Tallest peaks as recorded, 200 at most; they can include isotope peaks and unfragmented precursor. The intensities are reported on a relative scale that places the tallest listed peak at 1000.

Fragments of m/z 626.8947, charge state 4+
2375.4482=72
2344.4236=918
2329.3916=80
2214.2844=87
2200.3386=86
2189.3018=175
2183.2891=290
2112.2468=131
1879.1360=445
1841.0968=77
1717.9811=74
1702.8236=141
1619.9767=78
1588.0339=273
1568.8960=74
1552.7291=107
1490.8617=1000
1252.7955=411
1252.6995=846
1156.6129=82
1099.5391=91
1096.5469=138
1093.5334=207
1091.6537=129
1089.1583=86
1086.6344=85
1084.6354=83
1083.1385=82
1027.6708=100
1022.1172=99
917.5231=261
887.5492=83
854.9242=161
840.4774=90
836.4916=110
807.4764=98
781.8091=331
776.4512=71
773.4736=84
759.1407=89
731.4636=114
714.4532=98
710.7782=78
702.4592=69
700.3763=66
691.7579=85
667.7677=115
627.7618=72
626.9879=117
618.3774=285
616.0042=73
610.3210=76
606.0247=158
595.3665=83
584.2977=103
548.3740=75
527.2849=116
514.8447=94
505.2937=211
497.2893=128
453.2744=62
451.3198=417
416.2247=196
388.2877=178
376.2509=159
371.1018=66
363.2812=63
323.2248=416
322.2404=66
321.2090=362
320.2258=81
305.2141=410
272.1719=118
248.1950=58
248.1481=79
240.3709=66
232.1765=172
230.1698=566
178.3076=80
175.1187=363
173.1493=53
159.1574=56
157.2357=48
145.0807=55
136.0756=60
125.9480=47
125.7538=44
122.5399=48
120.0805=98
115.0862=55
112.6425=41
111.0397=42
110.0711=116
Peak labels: 305.2141 (tag ion), 376.2509 (b1), 451.3198 (y1), 505.2937 (b2), 618.3774 (b3), 731.4636 (b4), 887.5492 (y8++), 917.5231 (b6), 1027.6708 (y4), 1588.0339 (y6)
Interpretation: [TMTpro]-AEIIADK[TMTpro]QSGK[TMTpro]K[TMTpro] - 90%
Modified residues: a TMTpro tag on the N-terminus, a TMTpro tag on K7, a TMTpro tag on K11 and a TMTpro tag on K12 | Molecular formula: C87[13C]28H198N20[15N]8O31 | Calculated mass: 2503.5480 Da | Error: +0.7 ppm | Share of listed intensity explained: 16% | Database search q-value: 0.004 | Source protein: Heterogeneous nuclear ribonucleoprotein A0 (Hnrnpa0, Q9CX86) | Position in protein: 127-138

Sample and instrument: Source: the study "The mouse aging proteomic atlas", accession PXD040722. Source organism: Mus musculus. Sample details: strain: C57BL/6J; genotype: wild type; mixed in run: ages 6, 15, 24 and 30 months. The protease used was trypsin. MS/MS acquired on Orbitrap Fusion Lumos.